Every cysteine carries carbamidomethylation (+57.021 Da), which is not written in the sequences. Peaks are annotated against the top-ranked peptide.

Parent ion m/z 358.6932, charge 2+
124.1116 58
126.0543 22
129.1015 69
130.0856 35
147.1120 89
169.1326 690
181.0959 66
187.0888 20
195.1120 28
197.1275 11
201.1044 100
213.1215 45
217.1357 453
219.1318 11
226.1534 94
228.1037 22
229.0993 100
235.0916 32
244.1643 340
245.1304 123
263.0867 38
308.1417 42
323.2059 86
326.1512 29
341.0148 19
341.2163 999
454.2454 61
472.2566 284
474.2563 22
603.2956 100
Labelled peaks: 147.1120 -> y1 +K | 244.1643 -> y2 +P | 341.2163 -> y3 +P | 472.2566 -> y4 +M | 603.2956 -> y5 +M | 245.1304 -> b2 +IM | 129.1015 -> y1-H2O | 130.0856 -> y1-NH3 | 226.1534 -> y2-H2O | 323.2059 -> y3-H2O | 454.2454 -> y4-H2O | 217.1357 -> a2 | 195.1120 -> internal PP | 201.1044 -> internal MP-CO | 229.0993 -> internal MP | 235.0916 -> internal MM-CO | 263.0867 -> internal MM | 326.1512 -> internal MPP
Plausible peptides:
1. IMMPPK: near certain
Elemental formula: C32H57N7O7S2
Calculated mass: 715.3761 Da
Explained intensity: 75%

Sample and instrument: The sample was sourced from Homo sapiens. Proteins were cut into peptides with trypsin. Which fragmentation method? HCD.